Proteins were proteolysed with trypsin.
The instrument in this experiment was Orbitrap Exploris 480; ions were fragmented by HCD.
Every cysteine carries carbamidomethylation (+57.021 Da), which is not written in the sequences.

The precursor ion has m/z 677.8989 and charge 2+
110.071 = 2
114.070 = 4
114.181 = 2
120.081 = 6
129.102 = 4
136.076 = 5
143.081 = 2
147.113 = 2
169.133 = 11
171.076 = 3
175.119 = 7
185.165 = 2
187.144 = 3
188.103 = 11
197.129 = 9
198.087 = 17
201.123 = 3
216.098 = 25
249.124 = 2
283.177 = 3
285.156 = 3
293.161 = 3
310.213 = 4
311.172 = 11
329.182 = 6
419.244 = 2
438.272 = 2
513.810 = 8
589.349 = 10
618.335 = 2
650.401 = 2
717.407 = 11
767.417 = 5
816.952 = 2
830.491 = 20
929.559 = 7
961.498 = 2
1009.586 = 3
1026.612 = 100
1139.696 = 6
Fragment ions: 175.119: y1; 419.244: y3; 589.349: y5; 717.407: y6; 830.491: y7; 929.559: y8; 1026.612: y9; 513.810: y9++; 1139.696: y10; 216.098: b2; 329.182: b3; 1009.586: y9-NH3; 198.087: b2-H2O; 311.172: b3-H2O; 188.103: a2; 169.133: internal PV-CO; 197.129: internal PV; 310.213: internal LPV; 438.272: internal PVLQ
Candidate: NTLPVLQGIMIR
Reliability: 0.99
Modifications: none
Chemical formula: C60H107N17O16S
Theoretical neutral mass: 1353.7802 Da
Intensity explained: 81%
Precursor neutral mass: 1353.783 Da